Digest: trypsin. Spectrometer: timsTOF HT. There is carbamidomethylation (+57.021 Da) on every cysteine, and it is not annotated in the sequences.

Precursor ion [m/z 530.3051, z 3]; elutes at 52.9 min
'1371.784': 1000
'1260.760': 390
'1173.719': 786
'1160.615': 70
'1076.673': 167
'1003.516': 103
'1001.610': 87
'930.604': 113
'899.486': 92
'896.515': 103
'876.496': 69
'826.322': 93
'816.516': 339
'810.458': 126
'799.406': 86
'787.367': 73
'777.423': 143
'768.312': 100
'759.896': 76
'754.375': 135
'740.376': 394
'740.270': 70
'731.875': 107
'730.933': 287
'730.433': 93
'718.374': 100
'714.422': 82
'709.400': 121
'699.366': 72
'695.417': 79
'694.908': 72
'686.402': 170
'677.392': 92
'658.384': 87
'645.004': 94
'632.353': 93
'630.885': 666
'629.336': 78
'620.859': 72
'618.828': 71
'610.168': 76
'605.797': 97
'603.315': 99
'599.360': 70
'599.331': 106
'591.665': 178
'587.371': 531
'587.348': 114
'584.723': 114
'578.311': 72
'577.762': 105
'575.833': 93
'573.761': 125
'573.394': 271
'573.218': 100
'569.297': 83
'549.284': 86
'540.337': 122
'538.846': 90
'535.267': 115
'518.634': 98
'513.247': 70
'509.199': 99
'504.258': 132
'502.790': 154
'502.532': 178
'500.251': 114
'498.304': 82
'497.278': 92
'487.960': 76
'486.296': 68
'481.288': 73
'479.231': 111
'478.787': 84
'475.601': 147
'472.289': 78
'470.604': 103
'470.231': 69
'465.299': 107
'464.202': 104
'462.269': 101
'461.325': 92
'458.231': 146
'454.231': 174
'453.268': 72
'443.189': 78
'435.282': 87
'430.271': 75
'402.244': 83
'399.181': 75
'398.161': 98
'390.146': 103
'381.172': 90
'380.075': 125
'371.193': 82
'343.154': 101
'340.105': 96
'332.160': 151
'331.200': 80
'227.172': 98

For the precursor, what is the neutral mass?
1587.893 Da, found by subtracting 1.00728 from the m/z and multiplying the difference by 3.

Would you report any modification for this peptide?
No, none.

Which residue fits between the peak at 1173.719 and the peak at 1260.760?
Measured gap 87.041 versus residue mass 87.032: a match to serine (S).

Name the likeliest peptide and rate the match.
EAQSPFLKDLLSIK, almost certain, 99%

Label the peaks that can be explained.
internal SPF = 332.160 | b4-18 = 398.161 | y8^2 = 465.299 | b9-17^2 = 500.251 | y9^2 = 538.846 | y5 = 573.394 | y10^2 = 587.371 | y11^2 = 630.885 | y12-17^2 = 686.402 | y12^2 = 694.908 | y12^2 iso1 = 695.417 | internal PFLKDL = 714.422 | y13^2 = 730.433 | y7 = 816.516 | y9 = 1076.673 | y10 = 1173.719 | y11 = 1260.760 | y12-17 = 1371.784